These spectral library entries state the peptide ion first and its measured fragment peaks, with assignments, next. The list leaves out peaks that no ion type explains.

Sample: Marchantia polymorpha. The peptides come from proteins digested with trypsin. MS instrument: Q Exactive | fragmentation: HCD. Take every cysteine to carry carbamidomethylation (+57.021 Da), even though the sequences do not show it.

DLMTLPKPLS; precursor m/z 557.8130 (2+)
104.054	38	immonium M
106.050	10	y(1)
183.150	7	int LP-28
187.146	5	int TL-28
197.129	2	int TL-18
201.124	100	a(2)
205.101	7	int MT-28
211.145	19	int LP
215.086	14	int MT-18
215.140	15	int TL
219.135	4	y(2)
226.156	65	int PK
229.119	58	b(2)
233.095	9	int MT
298.180	3	y(3)-18
316.188	60	y(3)
339.241	10	int LPK
360.158	8	b(3)
434.753	3	y(8)-18(2+)
436.293	9	int LPKP
443.197	16	b(4)-18
444.282	6	y(4)
461.209	9	b(4)
541.337	58	y(5)
654.423	12	y(6)
755.468	19	y(7)
886.509	10	y(8)
Estimated confidence: secure, 99%

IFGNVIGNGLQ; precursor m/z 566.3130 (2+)
101.072	8	immonium Q
120.081	47	immonium F
130.050	53	y(1)-17
147.077	100	y(1)
229.094	7	int GNG
233.166	16	a(2)
260.161	5	y(2)
261.162	10	b(2)
271.142	8	int GNV
285.159	5	int IGN
319.142	7	int FGN
342.175	10	int IGNG
384.226	6	int GNVI
418.208	11	int FGNV
432.225	5	b(4)
488.248	5	y(5)
503.299	7	a(5)
514.262	9	b(5)-17
531.294	13	b(5)
855.439	4	b(9)-17
872.461	5	b(9)
Estimated confidence: secure, 99%

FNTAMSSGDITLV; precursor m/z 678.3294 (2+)
104.054	14	immonium M
118.087	34	y(1)
120.081	93	immonium F
213.162	14	y(2)-18
231.171	100	y(2)
262.119	73	b(2)
345.156	41	b(3)-18
363.166	27	b(3)
416.197	31	b(4)-18
434.203	25	b(4)
547.233	19	b(5)-18
565.242	20	b(5)
911.357	35	b(9)
Estimated confidence: secure, 99%

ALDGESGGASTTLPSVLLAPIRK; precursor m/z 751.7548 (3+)
102.056	8	immonium E
129.103	8	y(1)-18
157.134	100	a(2)
167.082	10	int PS-18
173.056	12	int DG
185.093	11	int PS
185.129	55	b(2)
187.072	8	int GE
187.145	7	int TL-28
197.129	6	int TL-18
201.124	7	int LD-28
215.140	5	int TL
229.119	8	int LD
266.151	12	int PSV-18
273.120	6	int SGGA
274.104	7	int GES
284.089	5	int DGE-18
284.162	8	int PSV
300.157	18	b(3)
302.099	23	int DGE
357.179	6	b(4)
389.131	6	int DGES
397.246	6	int LPSV
458.227	7	a(5)
486.221	9	b(5)
513.353	45	y(4)
547.361	29	y(10)(2+)
584.391	39	y(5)
603.903	7	y(11)(2+)
697.475	29	y(6)
748.465	11	y(14)(2+)
748.968	12	y(14)(2+) iso1
810.558	24	y(7)
841.007	19	y(17)(2+)
884.525	28	y(18)(2+)
885.025	34	y(18)(2+) iso1
977.559	12	y(20)(2+)
996.667	8	y(9)
1029.456	6	b(12)-18
1035.071	22	y(21)(2+)
1093.714	87	y(10)
1206.803	7	y(11)
1307.836	6	y(12)
Estimated confidence: secure, 99%